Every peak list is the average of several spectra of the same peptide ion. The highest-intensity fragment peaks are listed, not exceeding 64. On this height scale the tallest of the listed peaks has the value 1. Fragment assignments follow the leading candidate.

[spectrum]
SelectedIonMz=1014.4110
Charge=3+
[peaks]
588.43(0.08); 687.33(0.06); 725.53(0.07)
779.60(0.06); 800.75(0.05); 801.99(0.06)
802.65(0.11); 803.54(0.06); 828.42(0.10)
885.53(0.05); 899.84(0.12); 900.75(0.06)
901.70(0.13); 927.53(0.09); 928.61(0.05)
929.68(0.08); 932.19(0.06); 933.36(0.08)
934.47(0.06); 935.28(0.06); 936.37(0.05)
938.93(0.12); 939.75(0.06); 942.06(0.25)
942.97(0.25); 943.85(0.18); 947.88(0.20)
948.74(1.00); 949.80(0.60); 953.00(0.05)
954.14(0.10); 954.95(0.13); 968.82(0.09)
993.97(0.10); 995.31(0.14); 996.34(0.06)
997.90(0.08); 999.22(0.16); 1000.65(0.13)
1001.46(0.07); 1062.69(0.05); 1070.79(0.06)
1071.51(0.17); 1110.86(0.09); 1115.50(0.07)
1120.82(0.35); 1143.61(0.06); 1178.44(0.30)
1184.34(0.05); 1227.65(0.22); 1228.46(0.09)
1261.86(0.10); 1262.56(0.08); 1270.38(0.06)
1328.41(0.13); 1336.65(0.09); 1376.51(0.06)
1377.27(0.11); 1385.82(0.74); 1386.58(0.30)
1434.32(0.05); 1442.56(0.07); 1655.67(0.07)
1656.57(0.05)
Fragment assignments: 588.43 is y5, 802.65 is y7 +DV, 901.70 is y8 +V, 1143.61 is y10 +EL, 800.75 is y14(2+), 929.68 is y16(2+) +EE, 993.97 is y17(2+) +E, 1184.34 is b8, 1442.56 is b10 +EE, 1655.67 is b12 +NV, 885.53 is b13(2+) +N, 1120.82 is b17(2+), 1227.65 is b19(2+) +DV, 1328.41 is b21(2+) +SN, 1385.82 is b22(2+) +D, 1434.32 is b23(2+) +P, 779.60 is b12-H3PO4(2+), 1336.65 is b22-H3PO4(2+), 828.42 is b12(2+) or b6-H3PO4, 803.54 is y7 13C, 1656.57 is b12 13C
Ranking:
#1 [Dimethyl]-REYS[Phospho]S[Phospho]DEEEENVNEELVDVSNDPK[Dimethyl] (confidence 40%)
#2 [Dimethyl]-REY[Phospho]SS[Phospho]DEEEENVNEELVDVSNDPK[Dimethyl] (confidence 30%)
#3 [Dimethyl]-REY[Phospho]S[Phospho]SDEEEENVNEELVDVSNDPK[Dimethyl] (confidence 30%)
Same sequence; the site is what is uncertain.
Source protein: Trihelix transcription factor GT-3b (GT-3B, O80450)
Protein's organism: Arabidopsis thaliana

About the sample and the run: Sample from Arabidopsis thaliana. Fragmentation type: CID. Fragment masses are of low resolution, good to about 0.5 m/z.